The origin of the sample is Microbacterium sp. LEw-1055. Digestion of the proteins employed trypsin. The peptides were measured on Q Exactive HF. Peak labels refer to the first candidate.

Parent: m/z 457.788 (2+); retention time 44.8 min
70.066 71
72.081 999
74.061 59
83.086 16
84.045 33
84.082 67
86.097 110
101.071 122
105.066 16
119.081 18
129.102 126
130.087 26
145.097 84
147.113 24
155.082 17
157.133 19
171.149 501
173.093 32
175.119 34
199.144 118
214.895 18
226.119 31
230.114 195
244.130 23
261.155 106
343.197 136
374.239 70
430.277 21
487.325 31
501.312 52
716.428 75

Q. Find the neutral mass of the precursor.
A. Neutral mass = 2 × (m/z − 1.00728) = 913.561 Da.

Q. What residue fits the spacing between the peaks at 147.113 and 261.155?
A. Measured gap 114.042 versus residue mass 114.043: a match to asparagine (N).

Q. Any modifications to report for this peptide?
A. None to report.

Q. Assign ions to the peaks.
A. 72.081 is imm. V, 171.149 is a(2), 230.114 is internal TQ, 343.197 is internal TQL, 129.102 is y(1)-18, 101.071 is imm. Q, 199.144 is b(2), 86.097 is imm. L/I, 261.155 is y(2), 716.428 is y(6), 374.239 is y(3), 84.082 is imm. K-17, 74.061 is imm. T, 84.045 is imm. Q-17, 487.325 is y(4), 130.087 is y(1)-17, 147.113 is y(1), 244.130 is y(2)-17

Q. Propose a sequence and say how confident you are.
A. VVTQLLNK
Certainty: 99%
Alternative assignments: none close

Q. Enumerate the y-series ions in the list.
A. y1, y2, y3, y4 and y6.

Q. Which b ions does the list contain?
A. b2.

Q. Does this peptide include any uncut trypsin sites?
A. Count: 0.

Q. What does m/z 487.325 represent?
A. The signal at m/z 487.325 is annotated y(4): the last 4 residues (LLNK), charge 1+.